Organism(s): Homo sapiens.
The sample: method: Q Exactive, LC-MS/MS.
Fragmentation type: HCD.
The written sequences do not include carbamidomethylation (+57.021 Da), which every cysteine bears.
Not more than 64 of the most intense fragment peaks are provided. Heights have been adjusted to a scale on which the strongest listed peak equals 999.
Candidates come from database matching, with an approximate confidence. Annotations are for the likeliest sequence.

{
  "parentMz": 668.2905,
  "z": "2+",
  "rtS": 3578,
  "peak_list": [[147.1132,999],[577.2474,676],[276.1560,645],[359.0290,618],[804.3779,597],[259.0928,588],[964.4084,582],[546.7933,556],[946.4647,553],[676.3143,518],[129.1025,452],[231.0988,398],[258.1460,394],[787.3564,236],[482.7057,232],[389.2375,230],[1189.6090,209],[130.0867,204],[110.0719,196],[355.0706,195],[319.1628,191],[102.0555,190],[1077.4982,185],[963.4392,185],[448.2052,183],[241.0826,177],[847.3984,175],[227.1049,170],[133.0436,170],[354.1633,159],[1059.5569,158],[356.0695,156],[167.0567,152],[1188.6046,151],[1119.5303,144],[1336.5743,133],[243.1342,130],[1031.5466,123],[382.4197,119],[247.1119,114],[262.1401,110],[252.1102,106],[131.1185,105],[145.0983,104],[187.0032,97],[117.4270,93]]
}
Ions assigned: 147.1132 [y1 +K]; 262.1401 [y2 +D]; 319.1628 [y3 +G]; 448.2052 [y4 +E]; 577.2474 [y5 +E]; 676.3143 [y6 +V]; 804.3779 [y7 +Q]; 964.4084 [y8 +C]; 482.7057 [y8(2+)]; 1077.4982 [y9 +L]; 259.0928 [b2 +EE]; 129.1025 [y1-H2O]; 130.0867 [y1-NH3]; 787.3564 [y7-NH3]; 241.0826 [b2-H2O]; 354.1633 [b3-H2O]; 102.0555 [a1]; 231.0988 [a2]; 243.1342 [int. EL]; 133.0436 [Imm-C(cam)]
Suggested sequence: EELCQVEEGDK, probability 99%
Molecular formula: C53H86N14O24S; Calculated mass: 1334.5660 Da; Intensity explained: 54%; Backbone bonds with an ion: 9 of 10; Source protein: Aldehyde dehydrogenase 1A1 (ALDH1A1, P00352); Observed mass: 1334.566 Da